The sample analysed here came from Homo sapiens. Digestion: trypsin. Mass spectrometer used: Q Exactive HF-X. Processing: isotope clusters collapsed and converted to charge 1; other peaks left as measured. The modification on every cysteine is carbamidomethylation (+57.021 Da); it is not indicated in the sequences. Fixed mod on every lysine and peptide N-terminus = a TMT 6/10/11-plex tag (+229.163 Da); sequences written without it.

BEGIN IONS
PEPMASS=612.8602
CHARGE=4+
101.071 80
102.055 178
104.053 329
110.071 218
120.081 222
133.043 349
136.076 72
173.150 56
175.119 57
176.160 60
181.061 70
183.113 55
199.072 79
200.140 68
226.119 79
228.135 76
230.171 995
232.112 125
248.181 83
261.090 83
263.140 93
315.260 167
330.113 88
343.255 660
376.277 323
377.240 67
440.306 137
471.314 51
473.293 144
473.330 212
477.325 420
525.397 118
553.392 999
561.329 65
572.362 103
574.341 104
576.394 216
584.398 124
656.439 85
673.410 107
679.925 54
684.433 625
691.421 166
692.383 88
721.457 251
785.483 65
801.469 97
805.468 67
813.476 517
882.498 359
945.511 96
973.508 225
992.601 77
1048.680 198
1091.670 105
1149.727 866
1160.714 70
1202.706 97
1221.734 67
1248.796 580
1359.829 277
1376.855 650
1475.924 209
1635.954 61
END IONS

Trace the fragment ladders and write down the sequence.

Given a precursor m/z of 612.8602 and a charge of 4+, the neutral mass equals 2447.412 Da.

y ladder from the C-terminus, baseline water + proton = 19.018:
y1 376.277: +357.259 = K(+229.16)
y2 477.325: +101.048 = T
y3 576.394: +99.069 = V
y4 691.421: +115.027 = D
y5 1048.680: +357.259 = K(+229.16)
y6 1149.727: +101.047 = T
y7 1248.796: +99.069 = V
y8 1376.855: +128.059 = Q
y9 1475.924: +99.069 = V
y10 1635.954: +160.030 = C(+57.02)
The whole peptide (MH+) lies 812.46 above the last y ion, matching a gap (residues unknown)

The b series is read from the N-terminus and starts from a proton (1.007):
b1 343.255: +342.248 = L/I with the terminal +229.16
b2 440.306: +97.051 = P
b3 553.392: +113.086 = L/I
b4 684.433: +131.041 = M
b5 813.476: +129.043 = E
b6 973.508: +160.032 = C(+57.02)

The peptide in the match is LPLMECVQVTKDVTK, at 2447.410 Da by calculation. Caveat: nothing in these steps tells L from I.

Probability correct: 99%
Identified fragments: {"101.071": "imm(Q)", "102.055": "imm(E)", "104.053": "imm(M)", "133.043": "imm(C(cam))", "200.140": "int(VQ-CO)", "228.135": "int(VQ)", "230.171": "tag ion", "261.090": "int(ME)", "315.260": "a1", "343.255": "b1", "376.277": "y1", "440.306": "b2", "473.293": "int(KD)", "477.325": "y2", "525.397": "a3", "553.392": "b3", "572.362": "int(KDV)", "574.341": "int(TKD)", "576.394": "y3", "656.439": "a4", "673.410": "y4-H2O", "679.925": "y8-H2O^2", "684.433": "b4", "691.421": "y4", "785.483": "a5", "813.476": "b5", "945.511": "a6", "973.508": "b6", "1048.680": "y5", "1149.727": "y6", "1248.796": "y7", "1359.829": "y8-NH3", "1376.855": "y8", "1475.924": "y9", "1635.954": "y10"}